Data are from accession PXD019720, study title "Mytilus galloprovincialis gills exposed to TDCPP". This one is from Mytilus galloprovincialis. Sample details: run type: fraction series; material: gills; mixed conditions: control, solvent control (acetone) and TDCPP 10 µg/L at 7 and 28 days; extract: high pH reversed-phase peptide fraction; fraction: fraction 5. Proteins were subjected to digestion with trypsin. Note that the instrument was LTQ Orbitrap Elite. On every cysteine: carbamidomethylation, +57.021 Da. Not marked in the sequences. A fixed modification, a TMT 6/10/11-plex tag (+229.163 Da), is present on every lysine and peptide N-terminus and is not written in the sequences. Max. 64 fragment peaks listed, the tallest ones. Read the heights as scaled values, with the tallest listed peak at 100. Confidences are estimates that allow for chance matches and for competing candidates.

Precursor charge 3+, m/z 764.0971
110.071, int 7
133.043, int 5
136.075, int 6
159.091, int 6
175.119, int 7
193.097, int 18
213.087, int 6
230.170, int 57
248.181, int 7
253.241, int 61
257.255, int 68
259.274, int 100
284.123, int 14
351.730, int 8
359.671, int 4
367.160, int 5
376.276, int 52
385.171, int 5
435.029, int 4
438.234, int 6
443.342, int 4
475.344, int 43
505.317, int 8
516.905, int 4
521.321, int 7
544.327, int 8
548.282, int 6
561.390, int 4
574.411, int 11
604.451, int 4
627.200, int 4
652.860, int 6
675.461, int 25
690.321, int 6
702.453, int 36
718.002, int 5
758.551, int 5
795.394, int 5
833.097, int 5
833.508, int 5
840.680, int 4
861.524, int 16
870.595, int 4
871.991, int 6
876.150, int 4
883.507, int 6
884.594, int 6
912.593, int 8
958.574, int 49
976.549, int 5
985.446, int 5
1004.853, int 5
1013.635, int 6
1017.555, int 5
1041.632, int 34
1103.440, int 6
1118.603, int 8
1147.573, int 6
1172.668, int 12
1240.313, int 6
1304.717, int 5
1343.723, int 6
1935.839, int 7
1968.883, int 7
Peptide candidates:
- KDPLEMCPGETVVK (prob. 99%)
Mods: only the fixed ones
Elemental formula: C92[13C]12H175N20[15N]3O29S2
Monoisotopic mass: 2289.2681 Da
Error: +0.6 ppm
From protein: Regulator of chromosome condensation (MGAL_10B016071, A0A8B6D7C8)
Protein positions: 430-443
Protein's organism: Mytilus galloprovincialis
Neutral mass: 2289.269 Da
Residues whose order the peaks leave open: K1-D2, P3-L4, G9-E10
Fragment assignments: 133.043 immonium C(cam), 230.170 whole tag, 284.123 int. PGE, 351.730 b2^2+, 376.276 y1, 385.171 int. PGET, 475.344 y2, 521.321 b5^2+, 574.411 y3, 675.461 y4, 702.453 b2, 861.524 y6, 884.594 a4, 912.593 b4, 958.574 y7, 1013.635 a5, 1041.632 b5, 1118.603 y8, 1172.668 b6